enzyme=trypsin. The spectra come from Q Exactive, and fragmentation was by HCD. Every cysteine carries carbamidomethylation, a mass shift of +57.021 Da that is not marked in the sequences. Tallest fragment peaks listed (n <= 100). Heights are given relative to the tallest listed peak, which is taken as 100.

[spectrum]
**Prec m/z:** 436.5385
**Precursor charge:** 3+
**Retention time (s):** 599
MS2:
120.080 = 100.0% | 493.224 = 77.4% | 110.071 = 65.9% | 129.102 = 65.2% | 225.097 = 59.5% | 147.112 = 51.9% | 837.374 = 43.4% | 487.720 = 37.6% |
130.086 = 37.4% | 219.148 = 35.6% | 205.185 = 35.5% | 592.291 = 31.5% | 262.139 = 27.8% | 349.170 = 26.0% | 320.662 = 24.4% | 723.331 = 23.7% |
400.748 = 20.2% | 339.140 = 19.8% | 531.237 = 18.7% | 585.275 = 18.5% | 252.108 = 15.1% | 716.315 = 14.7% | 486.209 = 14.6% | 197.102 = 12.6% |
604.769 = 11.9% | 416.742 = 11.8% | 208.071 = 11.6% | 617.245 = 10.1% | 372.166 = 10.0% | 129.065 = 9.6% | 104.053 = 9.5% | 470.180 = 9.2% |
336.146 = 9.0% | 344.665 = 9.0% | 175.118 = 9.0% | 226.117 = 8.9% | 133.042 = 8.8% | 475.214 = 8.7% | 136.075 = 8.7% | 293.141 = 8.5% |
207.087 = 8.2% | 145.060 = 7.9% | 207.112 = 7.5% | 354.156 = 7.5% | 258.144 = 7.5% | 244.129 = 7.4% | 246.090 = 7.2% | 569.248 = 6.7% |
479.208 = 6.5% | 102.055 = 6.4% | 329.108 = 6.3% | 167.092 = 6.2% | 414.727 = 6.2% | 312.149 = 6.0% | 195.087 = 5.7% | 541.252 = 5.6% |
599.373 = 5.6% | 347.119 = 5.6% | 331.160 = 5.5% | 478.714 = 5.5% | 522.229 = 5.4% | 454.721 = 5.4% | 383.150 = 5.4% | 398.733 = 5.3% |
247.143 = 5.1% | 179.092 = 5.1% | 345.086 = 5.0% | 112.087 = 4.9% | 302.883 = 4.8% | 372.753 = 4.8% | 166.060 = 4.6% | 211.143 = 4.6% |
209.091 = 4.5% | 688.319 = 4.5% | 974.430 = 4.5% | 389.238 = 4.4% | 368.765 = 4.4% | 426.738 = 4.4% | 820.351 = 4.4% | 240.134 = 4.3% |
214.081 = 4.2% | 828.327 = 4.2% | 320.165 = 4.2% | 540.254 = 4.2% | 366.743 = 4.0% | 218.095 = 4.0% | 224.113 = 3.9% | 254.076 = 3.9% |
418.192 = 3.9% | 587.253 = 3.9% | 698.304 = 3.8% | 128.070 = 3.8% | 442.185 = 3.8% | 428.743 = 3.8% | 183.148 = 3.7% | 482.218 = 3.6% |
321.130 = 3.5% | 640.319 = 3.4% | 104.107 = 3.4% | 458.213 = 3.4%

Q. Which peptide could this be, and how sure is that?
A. VFSHNMVGSSDK [confident, 99%]

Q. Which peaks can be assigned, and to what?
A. 120.080 imm(F) | 493.224 y5 | 110.071 imm(H) | 129.102 y1-H2O | 225.097 internal SH | 147.112 y1 | 837.374 y8 | 487.720 y9(2+) | 130.086 y1-NH3 | 219.148 a2 | 592.291 y6 | 262.139 y2 | 349.170 y3 | 723.331 y7 | 339.140 internal SHN | 531.237 y10(2+) | 585.275 b5 | 252.108 internal HN | 716.315 b6 | 486.209 internal FSHN | 197.102 internal SH-CO | 604.769 y11(2+) | 372.166 internal FSH | 104.053 imm(M) | 470.180 internal SHNM | 475.214 y5-H2O | 293.141 b5(2+) | 207.087 internal SH-H2O | 145.060 internal GS | 354.156 internal FSH-H2O | 244.129 y2-H2O | 246.090 internal NM | 479.208 y9-NH3(2+) | 347.119 internal GSSD | 331.160 y3-H2O | 478.714 y9-H2O(2+) | 522.229 y10-H2O(2+) | 383.150 internal HNM | 247.143 b2 | 688.319 a6 | 974.430 y9 | 820.351 y8-NH3 | 218.095 internal NM-CO | 224.113 internal HN-CO | 418.192 y4-H2O | 698.304 b6-H2O | 482.218 internal HNMV | 321.130 internal SHN-H2O

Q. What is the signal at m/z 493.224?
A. m/z 493.224 is labelled y5, which refers to the last 5 residues (GSSDK), charge 1+.

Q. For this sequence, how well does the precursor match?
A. Since the calculated m/z is 436.5398, the error works out to -3.0 ppm.

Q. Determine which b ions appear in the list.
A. b2, b5 and b6.